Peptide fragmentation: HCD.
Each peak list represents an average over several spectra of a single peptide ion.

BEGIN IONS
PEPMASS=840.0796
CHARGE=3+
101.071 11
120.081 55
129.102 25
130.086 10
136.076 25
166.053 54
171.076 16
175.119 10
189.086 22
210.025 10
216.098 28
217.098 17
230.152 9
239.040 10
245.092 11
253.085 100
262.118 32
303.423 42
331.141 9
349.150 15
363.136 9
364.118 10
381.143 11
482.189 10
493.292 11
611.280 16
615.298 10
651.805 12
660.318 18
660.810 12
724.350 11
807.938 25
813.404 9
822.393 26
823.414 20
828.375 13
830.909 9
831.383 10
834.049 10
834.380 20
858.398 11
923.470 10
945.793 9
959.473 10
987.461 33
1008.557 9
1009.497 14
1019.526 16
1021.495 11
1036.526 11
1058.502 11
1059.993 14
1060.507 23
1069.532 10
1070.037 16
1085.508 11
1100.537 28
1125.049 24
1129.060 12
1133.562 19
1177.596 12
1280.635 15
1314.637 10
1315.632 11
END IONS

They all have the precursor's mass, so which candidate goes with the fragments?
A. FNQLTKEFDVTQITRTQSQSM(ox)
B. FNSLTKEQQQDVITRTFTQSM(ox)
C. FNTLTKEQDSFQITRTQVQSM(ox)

B, peptide FNSLTKEQQQDVITRTFTQSM(ox).

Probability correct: 0.99
Interpreted peaks: 101.071: immonium Q; 120.081: immonium F; 166.053: y1+; 189.086: y2-CH4SO+; 216.098: internal-QS; 230.152: internal-TK; 245.092: b2-NH3+; 253.085: y2+; 262.118: b2+; 331.141: b3-H2O+; 349.150: b3+; 363.136: y3-H2O+; 364.118: y3-NH3+; 381.143: y3+; 482.189: y4+; 651.805: b11-NH3++; 660.318: b11++; 660.810: b11++ iso1; 987.461: y8+; 1069.532: b18++; 1070.037: b18++ iso1; 1100.537: y9+; 1125.049: b19-NH3++; 1129.060: y19++; 1133.562: b19++; 1314.637: y11+; 1315.632: y11+ iso1